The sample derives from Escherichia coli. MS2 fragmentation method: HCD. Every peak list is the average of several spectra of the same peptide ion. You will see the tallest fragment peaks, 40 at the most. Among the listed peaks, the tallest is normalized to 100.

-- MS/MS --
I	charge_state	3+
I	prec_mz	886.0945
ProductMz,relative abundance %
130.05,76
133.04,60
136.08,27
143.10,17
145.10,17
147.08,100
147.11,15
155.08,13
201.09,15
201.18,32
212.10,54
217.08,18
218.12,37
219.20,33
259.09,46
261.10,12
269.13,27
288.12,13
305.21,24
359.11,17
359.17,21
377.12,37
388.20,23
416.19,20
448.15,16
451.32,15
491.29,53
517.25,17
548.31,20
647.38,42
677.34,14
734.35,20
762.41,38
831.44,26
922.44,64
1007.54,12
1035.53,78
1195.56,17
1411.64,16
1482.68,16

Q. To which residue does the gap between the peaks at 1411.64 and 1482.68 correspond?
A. The difference is 71.04, which corresponds to alanine (A), residue mass 71.04.

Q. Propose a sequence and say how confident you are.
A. [iTRAQ8plex]-WGVDC[Carbamidomethyl]IC[Carbamidomethyl]TDAIDVIGPNFTAQ, secure

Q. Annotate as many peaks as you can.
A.
130.05	y1-NH3+
133.04	imm. C(cam)
147.08	y1+
155.08	internal GP
201.09	y2-NH3+
212.10	internal PN
217.08	internal TD
218.12	y2+
269.13	internal GPN
288.12	internal TDA
305.21	intact tag
359.11	internal C[Carbamidomethyl]TD-H2O
359.17	internal PNF
377.12	internal C[Carbamidomethyl]TD
416.19	internal GPNF
448.15	internal C[Carbamidomethyl]TDA
491.29	b1+
548.31	b2+
647.38	b3+
677.34	y6+
734.35	y7+
762.41	b4+
922.44	b5+
1007.54	a6+
1035.53	b6+
1195.56	b7+
1411.64	b9+
1482.68	b10+

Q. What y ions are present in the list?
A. y1, y2, y6 and y7.